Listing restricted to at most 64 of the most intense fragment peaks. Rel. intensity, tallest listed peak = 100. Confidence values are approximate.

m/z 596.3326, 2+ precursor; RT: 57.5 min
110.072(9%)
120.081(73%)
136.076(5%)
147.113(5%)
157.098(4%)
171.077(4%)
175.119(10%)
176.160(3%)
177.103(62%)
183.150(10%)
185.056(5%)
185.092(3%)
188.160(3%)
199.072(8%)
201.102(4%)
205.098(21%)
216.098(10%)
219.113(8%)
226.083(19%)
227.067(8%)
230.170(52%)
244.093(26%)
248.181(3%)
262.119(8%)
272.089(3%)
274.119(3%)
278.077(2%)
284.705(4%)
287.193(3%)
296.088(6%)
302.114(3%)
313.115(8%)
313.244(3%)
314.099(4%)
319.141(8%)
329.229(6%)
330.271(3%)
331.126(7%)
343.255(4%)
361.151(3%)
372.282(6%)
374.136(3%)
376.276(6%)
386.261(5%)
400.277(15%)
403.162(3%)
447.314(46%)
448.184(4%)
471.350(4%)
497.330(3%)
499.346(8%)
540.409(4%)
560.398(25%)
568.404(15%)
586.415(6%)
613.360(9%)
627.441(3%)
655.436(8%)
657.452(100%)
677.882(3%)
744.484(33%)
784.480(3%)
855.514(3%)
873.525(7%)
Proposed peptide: GFNESPLK(tmt)A
Conf.: 0.99
Calculated monoisotopic mass: 1190.6498 Da
Mass error: +0.7 ppm
Bonds covered: 6 of 8
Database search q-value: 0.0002
Species: Drosophila melanogaster
Measured neutral mass: 1190.651 Da
Order taken from the database: G1-F2, K8-A9
Fragment ions:
- 657.45: y4
- 120.08: imm F
- 177.10: a2
- 230.17: intact tag
- 447.31: y2
- 744.48: y5
- 244.09: internal NE
- 560.40: y3
- 205.10: b2
- 226.08: internal NE-H2O
- 568.40: internal PLK(tmt)
- 216.10: internal NE-CO
- 655.44: internal SPLK(tmt)
- 262.12: internal FN
- 313.12: internal NES-H2O
- 319.14: b3
- 873.53: y6
- 331.13: internal NES
- 329.23: y4^2
- 471.35: internal LK(tmt)
- 448.18: b4
- 157.10: internal SP-CO
- 855.51: y6-H2O
- 302.11: b3-NH3
- 185.09: internal SP

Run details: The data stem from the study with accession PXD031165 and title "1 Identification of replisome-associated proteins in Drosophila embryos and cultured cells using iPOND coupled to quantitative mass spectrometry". Organism of origin: Drosophila melanogaster. The sample: extract: iPOND streptavidin pull-down of EdU-labelled nascent chromatin; multiplexed conditions: EdU pulse and thymidine chase replicates. The peptides result from digestion with trypsin. The fragmentation method was HCD.